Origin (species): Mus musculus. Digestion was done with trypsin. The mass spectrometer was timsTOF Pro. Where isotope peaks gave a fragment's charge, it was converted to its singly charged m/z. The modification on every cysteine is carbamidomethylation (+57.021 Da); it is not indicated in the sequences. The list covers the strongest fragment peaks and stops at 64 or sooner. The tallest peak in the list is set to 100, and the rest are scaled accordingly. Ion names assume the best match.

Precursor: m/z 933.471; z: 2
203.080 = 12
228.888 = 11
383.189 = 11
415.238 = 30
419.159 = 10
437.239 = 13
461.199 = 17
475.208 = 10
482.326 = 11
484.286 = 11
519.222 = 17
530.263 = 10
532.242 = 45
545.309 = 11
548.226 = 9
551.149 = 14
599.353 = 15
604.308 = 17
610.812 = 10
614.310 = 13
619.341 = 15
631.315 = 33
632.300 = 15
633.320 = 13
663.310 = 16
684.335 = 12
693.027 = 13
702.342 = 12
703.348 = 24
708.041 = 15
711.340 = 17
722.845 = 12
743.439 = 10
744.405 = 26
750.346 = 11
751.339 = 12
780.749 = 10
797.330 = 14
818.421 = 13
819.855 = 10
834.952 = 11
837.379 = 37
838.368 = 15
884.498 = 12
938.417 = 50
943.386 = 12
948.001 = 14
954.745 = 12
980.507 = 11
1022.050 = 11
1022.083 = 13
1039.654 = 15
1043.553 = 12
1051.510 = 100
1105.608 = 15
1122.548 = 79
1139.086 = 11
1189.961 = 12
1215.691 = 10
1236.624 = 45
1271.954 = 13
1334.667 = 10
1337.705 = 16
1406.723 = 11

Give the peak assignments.
m/z 663.31: y5
m/z 750.35: y6
m/z 837.38: y7
m/z 938.42: y8
m/z 1051.51: y9
m/z 1122.55: y10
m/z 461.20: b4
m/z 532.24: b5
m/z 631.32: b6
m/z 744.41: b7
m/z 415.24: IMAV internal

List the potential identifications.
- SEIMAVLALTSSLEDMR - firm, 99%

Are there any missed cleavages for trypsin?
Count: 0.

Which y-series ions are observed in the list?
y5, y6, y7, y8, y9 and y10.

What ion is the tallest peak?
The signal at m/z 1051.510 is annotated y9: the last 9 residues (LTSSLEDMR), charge 1+.

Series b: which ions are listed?
b4, b5, b6 and b7.